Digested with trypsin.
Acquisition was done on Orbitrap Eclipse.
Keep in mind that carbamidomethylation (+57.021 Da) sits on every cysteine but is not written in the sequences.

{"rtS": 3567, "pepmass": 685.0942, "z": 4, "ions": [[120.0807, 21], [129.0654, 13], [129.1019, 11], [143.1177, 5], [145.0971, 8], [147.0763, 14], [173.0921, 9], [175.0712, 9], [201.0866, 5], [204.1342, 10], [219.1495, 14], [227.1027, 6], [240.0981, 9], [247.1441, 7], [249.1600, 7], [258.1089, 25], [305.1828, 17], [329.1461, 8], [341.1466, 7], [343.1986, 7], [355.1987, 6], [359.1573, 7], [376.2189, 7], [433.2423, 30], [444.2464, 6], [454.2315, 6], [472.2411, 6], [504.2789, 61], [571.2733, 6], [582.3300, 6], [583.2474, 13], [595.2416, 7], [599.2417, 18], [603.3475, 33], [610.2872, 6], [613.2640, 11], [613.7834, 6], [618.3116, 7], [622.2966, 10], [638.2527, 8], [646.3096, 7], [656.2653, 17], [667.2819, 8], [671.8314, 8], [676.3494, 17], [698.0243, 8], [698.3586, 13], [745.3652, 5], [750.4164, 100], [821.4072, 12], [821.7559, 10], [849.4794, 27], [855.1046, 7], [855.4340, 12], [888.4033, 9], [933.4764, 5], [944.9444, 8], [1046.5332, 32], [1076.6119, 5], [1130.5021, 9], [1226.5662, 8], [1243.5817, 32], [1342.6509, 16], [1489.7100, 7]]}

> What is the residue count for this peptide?
Its length is 27 residues.

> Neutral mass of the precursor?
Subtract 1.00728 from the m/z and multiply the result by 4: 2736.348 Da.

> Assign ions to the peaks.
y2 +GK at 204.1342, y3 +T at 305.1828, y4 +A at 376.2189, y5 +G at 433.2423, y6 +A at 504.2789, y7 +V at 603.3475, y8 +F at 750.4164, y9 +V at 849.4794, y11 +NL at 1076.6119, y18++ at 933.4764, y20++ +PE at 1046.5332, y20+++ at 698.0243, y25+++ at 855.1046, b2 +SS at 175.0712, b7 at 646.3096, b17++ at 888.4033, b18++ +L at 944.9444, b21+++ +VFV at 745.3652, y1-H2O at 129.1019, b3-H2O at 258.1089, b4-H2O at 329.1461, a2 at 147.0763, a7 at 618.3116, AG internal at 129.0654, TA-CO internal at 145.0971, TA internal at 173.0921, AE internal at 201.0866, VF-CO internal at 219.1495, PE internal at 227.1027, VF internal at 247.1441, PEK internal at 355.1987, KDD internal at 359.1573, PEKTD internal at 571.2733, imm(F) at 120.0807, y20+++ iso1 at 698.3586, y25+++ iso1 at 855.4340

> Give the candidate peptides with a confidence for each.
1. SSTAEGIPEKTDSKDDNLVFVAGATGK - confident

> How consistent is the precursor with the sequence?
By calculation the m/z is 685.0936, which means an error of +0.8 ppm.

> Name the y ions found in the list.
y2, y3, y4, y5, y6, y7, y8, y9, y11, y18, y20 and y25.

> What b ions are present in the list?
b2, b7, b17, b18 and b21.